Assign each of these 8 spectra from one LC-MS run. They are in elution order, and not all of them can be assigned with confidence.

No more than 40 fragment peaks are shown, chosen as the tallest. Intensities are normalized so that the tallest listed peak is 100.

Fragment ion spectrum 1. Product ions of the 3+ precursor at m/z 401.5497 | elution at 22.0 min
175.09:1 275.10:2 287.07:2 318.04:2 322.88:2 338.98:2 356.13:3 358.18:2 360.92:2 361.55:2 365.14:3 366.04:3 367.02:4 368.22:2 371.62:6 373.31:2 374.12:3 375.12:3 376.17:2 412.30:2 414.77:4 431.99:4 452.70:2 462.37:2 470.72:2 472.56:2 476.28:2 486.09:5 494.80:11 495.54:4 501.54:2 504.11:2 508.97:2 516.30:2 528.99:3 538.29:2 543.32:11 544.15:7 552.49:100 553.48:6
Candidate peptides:
* VN[Deamidated]C[Carbamidomethyl]VGLFHKK (99%)
Marked peaks: 375.12 (b3); 414.77 (y7(2+)); 494.80 (y8(2+)); 528.99 (b9(2+)); 543.32 (y9-H2O(2+)); 552.49 (y9(2+))

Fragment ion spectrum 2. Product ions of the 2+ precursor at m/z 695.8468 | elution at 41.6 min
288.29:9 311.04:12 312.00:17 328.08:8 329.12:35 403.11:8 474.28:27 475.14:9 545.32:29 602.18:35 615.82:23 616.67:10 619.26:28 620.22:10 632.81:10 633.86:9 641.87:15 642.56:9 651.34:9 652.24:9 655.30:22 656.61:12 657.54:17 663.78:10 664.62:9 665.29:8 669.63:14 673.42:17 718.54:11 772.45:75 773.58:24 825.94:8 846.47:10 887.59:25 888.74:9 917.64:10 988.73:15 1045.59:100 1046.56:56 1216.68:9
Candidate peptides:
* C[Carbamidomethyl]K[Carbamidomethyl]GTDVQAWIR (55%)
* [Carbamidomethyl]-C[Carbamidomethyl]KGTDVQAWIR (20%)
Marked peaks (top candidate): 288.29 (y2); 329.12 (b2-NH3); 403.11 (b3); 474.28 (y3); 475.14 (y3 iso1); 545.32 (y4); 602.18 (b5-NH3); 615.82 (y10(2+)); 619.26 (b5); 620.22 (b5 iso1); 673.42 (y5); 772.45 (y6); 773.58 (y6 iso1); 846.47 (b7); 887.59 (y7); 888.74 (y7 iso1); 1045.59 (y9); 1046.56 (y9 iso1); 1216.68 (b10)

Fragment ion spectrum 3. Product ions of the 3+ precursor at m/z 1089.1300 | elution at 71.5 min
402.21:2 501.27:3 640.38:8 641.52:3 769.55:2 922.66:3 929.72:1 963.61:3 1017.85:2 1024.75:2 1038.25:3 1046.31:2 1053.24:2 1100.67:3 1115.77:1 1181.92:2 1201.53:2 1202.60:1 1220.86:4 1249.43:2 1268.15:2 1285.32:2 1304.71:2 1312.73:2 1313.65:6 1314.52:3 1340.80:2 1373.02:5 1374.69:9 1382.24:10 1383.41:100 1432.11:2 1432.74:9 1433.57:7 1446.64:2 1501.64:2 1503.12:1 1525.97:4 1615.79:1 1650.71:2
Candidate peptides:
* NTWVPVEGSRDVC[Carbamidomethyl]N[Deamidated]C[Carbamidomethyl]C[Carbamidomethyl]ETGNC[Carbamidomethyl]EPPALSR (85%)
Marked peaks: 402.21 (b3); 501.27 (b4); 640.38 (y6); 641.52 (y6 iso1); 922.66 (y24(3+)); 963.61 (y16(2+)); 1100.67 (y10); 1201.53 (y11); 1202.60 (y11 iso1); 1220.86 (y21(2+)); 1383.41 (y24(2+)); 1432.74 (y25(2+)); 1525.97 (y26(2+)); 1615.79 (b14); 1650.71 (y14)

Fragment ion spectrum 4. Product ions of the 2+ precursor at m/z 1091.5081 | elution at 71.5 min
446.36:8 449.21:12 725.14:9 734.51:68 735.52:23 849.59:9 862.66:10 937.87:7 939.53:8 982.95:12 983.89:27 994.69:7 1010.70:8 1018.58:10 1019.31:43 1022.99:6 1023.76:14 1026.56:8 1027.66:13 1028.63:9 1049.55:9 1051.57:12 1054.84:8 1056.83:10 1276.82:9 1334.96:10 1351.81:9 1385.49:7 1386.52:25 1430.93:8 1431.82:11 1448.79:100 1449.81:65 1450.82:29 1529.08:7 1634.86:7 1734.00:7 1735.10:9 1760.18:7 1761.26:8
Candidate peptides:
* HGLDNYRGYSLGN[Deamidated]WVC[Carbamidomethyl]AAK (99%)
Marked peaks: 449.21 (y4); 725.14 (b13(2+)); 734.51 (y6); 735.52 (y6 iso1); 849.59 (y7); 937.87 (y16(2+)); 994.69 (y17(2+)); 1018.58 (b18(2+)); 1019.31 (y9); 1022.99 (y18(2+)); 1276.82 (b11); 1430.93 (b13-H2O); 1431.82 (b13-NH3); 1448.79 (b13); 1449.81 (b13 iso1); 1634.86 (b14); 1734.00 (b15); 1735.10 (b15 iso1); 1760.18 (y15); 1761.26 (y15 iso1)

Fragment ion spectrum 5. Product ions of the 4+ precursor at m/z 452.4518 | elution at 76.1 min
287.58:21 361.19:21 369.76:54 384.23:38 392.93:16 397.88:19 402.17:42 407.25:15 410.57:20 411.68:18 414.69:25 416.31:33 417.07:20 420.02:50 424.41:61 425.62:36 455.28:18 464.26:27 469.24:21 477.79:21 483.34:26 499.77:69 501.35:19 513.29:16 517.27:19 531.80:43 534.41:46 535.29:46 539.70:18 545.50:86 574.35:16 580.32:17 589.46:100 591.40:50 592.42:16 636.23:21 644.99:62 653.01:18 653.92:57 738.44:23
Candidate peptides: no peptide assigned

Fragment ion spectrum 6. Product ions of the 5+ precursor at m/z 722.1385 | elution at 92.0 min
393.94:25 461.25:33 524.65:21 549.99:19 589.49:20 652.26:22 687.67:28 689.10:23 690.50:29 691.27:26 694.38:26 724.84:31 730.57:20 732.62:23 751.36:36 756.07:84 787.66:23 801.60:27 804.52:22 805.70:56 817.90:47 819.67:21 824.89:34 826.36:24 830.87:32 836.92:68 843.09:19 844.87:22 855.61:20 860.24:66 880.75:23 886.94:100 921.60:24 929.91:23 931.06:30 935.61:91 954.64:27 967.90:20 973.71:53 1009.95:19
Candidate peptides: unknown

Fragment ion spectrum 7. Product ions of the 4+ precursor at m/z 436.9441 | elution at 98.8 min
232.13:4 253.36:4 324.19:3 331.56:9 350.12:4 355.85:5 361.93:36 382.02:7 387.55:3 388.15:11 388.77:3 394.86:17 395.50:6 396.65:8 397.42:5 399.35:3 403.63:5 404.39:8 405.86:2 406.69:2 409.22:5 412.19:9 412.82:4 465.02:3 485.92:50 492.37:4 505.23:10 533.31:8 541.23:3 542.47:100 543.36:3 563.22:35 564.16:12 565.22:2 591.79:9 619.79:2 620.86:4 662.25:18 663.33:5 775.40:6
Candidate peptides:
* C[Carbamidomethyl]SDEAVLVGDGLSWGR and an aluminium ion in place of three protons (+23.958 Da), position not fixed by the fragments (40%)
Marked peaks: 232.13 (y2); 388.15 (b7(2+)); 485.92 (y9(2+)); 505.23 (y4); 542.47 (y10(2+)); 563.22 (b5); 564.16 (b5 iso1); 591.79 (y11(2+)); 620.86 (b12(2+)); 662.25 (b6); 663.33 (b6 iso1); 775.40 (b7)

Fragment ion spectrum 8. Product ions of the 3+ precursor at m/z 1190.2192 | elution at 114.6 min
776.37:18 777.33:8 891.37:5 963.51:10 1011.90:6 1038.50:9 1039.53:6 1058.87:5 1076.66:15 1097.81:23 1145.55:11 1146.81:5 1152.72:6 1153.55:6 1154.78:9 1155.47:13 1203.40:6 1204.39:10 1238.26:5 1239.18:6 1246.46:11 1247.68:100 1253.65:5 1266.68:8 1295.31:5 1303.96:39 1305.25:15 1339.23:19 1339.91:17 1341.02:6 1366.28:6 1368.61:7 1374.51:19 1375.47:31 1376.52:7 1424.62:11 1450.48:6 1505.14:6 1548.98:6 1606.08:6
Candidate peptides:
* LFVDSC[Carbamidomethyl]VAALSPDGDSSPHYAIIDFN[Deamidated]GC[Carbamidomethyl]LVDGR (80%)
Marked peaks: 776.37 (y7); 777.33 (y7 iso1); 891.37 (y8); 963.51 (b9); 1038.50 (y9); 1039.53 (y9 iso1); 1076.66 (b10); 1097.81 (y20(2+)); 1145.55 (b11-H2O); 1153.55 (y10); 1155.47 (y21(2+)); 1238.26 (y23-H2O(2+)); 1266.68 (y11); 1303.96 (y24(2+)); 1339.23 (y25(2+)); 1339.91 (b25(2+)); 1374.51 (y26(2+)); 1375.47 (b13); 1376.52 (b13 iso1); 1424.62 (y27(2+))

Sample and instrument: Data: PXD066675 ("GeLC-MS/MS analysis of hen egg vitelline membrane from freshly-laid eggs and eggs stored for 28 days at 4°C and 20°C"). The sample was taken from Gallus gallus. Experimental condition: strain: Lohmann Tradition laying hens; material: egg vitelline membrane; time: 28 days storage; treatment: storage at 4 °C. Enzymatic digestion was performed using trypsin. Source instrument: LTQ Orbitrap Velos. Fragments were measured at unit resolution, so match them within 0.5 m/z.